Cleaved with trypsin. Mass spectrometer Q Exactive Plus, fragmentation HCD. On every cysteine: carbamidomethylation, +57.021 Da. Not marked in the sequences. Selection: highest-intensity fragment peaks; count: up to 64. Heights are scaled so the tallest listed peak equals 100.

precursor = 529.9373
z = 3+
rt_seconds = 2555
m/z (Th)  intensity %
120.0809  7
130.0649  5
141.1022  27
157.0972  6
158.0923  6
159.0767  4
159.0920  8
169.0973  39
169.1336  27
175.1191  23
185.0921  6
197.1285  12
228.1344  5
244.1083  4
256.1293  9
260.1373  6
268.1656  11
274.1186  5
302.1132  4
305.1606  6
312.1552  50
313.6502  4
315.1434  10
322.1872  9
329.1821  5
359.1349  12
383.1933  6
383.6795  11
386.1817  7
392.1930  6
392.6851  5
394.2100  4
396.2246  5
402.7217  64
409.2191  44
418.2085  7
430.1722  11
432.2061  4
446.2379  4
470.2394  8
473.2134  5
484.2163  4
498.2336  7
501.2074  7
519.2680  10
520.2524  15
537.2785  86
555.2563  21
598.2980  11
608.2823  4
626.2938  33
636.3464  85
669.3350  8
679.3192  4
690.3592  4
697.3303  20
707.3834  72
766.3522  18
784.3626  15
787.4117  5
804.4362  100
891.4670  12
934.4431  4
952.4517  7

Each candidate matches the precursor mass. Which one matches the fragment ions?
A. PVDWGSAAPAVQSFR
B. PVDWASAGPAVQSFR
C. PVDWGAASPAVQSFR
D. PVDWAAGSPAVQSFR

The peptide is PVDWGAASPAVQSFR (C).

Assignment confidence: near certain
What each peak is: {"y7": 804.4362, "y4": 537.2785, "y5": 636.3464, "y6": 707.3834, "y7++": 402.7217, "b3": 312.1552, "y3": 409.2191, "int PA": 169.0973, "b6": 626.2938, "a2": 169.1336, "int PA-CO": 141.1022, "y1": 175.1191, "b5": 555.2563, "b7": 697.3303, "b8-H2O": 766.3522, "y4-NH3": 520.2524, "b8": 784.3626, "int DWG": 359.1349, "y8": 891.4670, "b2": 197.1285, "a6": 598.2980, "int PAV": 268.1656, "int DWGA": 430.1722, "int WGA": 315.1434, "y4-H2O": 519.2680, "y2": 322.1872, "int ASP": 256.1293, "imm W": 159.0920, "a4": 470.2394, "a7": 669.3350, "b10": 952.4517, "int WGAA": 386.1817, "imm F": 120.0809, "b4": 498.2336, "int SP-CO": 157.0972, "int SP": 185.0921, "y2-NH3": 305.1606, "y4-H2O++": 260.1373, "y3-NH3": 392.1930, "y1-NH3": 158.0923, "int DW-CO": 274.1186, "int PAVQ": 396.2246, "int VQ": 228.1344, "y7-NH3": 787.4117, "int AS": 159.0767, "int WG": 244.1083, "b10-H2O": 934.4431, "int DW": 302.1132, "y8++": 446.2379, "b6-H2O": 608.2823, "y7-NH3++": 394.2100, "b7-H2O": 679.3192, "y6-NH3": 690.3592}